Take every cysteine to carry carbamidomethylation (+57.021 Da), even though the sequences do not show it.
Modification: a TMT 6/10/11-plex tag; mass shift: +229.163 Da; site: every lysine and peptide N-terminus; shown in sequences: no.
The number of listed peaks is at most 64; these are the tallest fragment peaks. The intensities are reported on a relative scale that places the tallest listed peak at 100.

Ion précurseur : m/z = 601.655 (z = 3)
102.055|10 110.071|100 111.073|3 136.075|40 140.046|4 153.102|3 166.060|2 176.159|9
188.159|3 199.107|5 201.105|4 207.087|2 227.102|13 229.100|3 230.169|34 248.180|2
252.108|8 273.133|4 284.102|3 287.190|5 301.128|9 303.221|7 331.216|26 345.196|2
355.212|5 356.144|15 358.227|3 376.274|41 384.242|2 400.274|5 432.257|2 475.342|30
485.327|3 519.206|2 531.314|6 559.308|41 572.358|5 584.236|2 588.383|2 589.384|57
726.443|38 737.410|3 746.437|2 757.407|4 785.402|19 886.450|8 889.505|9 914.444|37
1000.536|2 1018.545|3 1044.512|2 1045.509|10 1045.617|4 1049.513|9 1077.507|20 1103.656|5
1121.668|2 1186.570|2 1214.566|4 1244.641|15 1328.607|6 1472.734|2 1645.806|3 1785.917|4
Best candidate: TPMPEEYHNVK [near certain]
PTMs: only the fixed ones | Backbone bonds with an ion: 8 of 10 | Precursor neutral mass: 1801.943 Da | Residues whose order the peaks leave open: P2-M3, P4-E5
Fragment matches: imm. E (102.055) | imm. H (110.071) | imm. H M+1 (111.073) | imm. Y (136.075) | PE-CO internal (199.107) | PM-CO internal (201.105) | PE internal (227.102) | PM internal (229.100) | cleaved tag (230.169) | HN internal (252.108) | YH-CO internal (273.133) | YH internal (301.128) | a1 (303.221) | b1 (331.216) | y4-NH3²⁺ (355.212) | PEE internal (356.144) | y1 (376.274) | a2 (400.274) | y2 (475.342) | PEEY internal (519.206) | a3 (531.314) | b3 (559.308) | y3-NH3 (572.358) | PMPEE internal (584.236) | y3 (589.384) | y4 (726.443) | a5 (757.407) | b5 (785.402) | a6 (886.450) | y5 (889.505) | b6 (914.444) | y6-H2O (1000.536) | y6 (1018.545) | a7 (1049.513) | b7 (1077.507) | a8 (1186.570) | b8 (1214.566) | y8 (1244.641) | b9 (1328.607) | y10 (1472.734)

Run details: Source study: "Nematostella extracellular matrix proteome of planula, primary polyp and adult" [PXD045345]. Taxon: Nematostella vectensis. The digest was prepared with trypsin. What were the spectra measured on? Q Exactive.